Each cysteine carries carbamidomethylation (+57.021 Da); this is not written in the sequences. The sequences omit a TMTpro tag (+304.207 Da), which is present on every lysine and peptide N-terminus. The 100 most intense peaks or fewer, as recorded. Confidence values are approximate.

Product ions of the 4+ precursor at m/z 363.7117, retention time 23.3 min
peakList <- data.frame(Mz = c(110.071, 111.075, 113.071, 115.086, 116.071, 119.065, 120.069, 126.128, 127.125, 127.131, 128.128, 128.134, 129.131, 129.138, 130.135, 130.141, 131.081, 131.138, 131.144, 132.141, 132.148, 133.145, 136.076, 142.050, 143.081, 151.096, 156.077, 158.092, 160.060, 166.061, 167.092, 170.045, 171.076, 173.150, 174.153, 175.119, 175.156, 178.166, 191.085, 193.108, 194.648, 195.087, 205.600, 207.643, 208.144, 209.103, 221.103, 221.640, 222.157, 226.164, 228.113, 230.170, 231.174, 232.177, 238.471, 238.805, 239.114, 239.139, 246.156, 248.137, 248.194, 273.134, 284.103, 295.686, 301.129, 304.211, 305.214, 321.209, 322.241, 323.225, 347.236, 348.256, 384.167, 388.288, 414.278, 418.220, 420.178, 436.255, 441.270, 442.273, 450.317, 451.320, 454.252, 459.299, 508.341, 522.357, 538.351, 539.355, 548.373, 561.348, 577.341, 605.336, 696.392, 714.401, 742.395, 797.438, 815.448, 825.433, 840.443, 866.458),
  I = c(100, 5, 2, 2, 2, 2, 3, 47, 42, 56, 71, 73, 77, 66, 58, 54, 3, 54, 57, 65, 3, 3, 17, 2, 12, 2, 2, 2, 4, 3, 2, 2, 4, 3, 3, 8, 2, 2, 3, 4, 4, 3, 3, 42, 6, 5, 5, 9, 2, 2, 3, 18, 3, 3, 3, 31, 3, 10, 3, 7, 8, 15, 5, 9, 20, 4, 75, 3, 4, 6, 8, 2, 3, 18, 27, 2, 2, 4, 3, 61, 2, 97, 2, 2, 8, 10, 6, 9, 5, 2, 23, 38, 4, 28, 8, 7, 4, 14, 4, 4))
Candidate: HYHTSAK
Estimated probability: 90%
Also possible: -
PTMs: only the fixed ones | Error: -0.1 ppm | Explained intensity: 78% | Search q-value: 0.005 | Residues the ladder does not order: T4-S5
Peak annotations: 110.071 H immonium, 451.320 y1, 129.131 reporter ion, 305.214 tag ion, 128.134 reporter ion, 128.128 reporter ion, 129.138 reporter ion, 132.141 reporter ion, 442.273 b1, 130.135 reporter ion, 131.144 reporter ion, 127.131 reporter ion, 130.141 reporter ion, 131.138 reporter ion, 126.128 reporter ion, 127.125 reporter ion, 605.336 b2, 714.401 a3, 414.278 a1, 577.341 a2, 301.129 internal-YH, 136.076 Y immonium, 273.134 internal-YH-CO, 825.433 b4-H2O, 522.357 y2, 221.640 b1++, 742.395 b3, 248.137 b3+++, 221.103 internal-HT-H2O, 111.075 H immonium M+1, 239.114 internal-HT, 133.145 reporter ion, 132.148 reporter ion, 226.164 y1++

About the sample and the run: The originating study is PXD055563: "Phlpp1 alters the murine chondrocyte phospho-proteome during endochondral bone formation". Sampled organism(s): Mus musculus. Experimental condition: material: chondrocytes; extract: total protein (unenriched); fraction: 08. Cleavage enzyme: trypsin. Analysis was carried out on Orbitrap Fusion Lumos.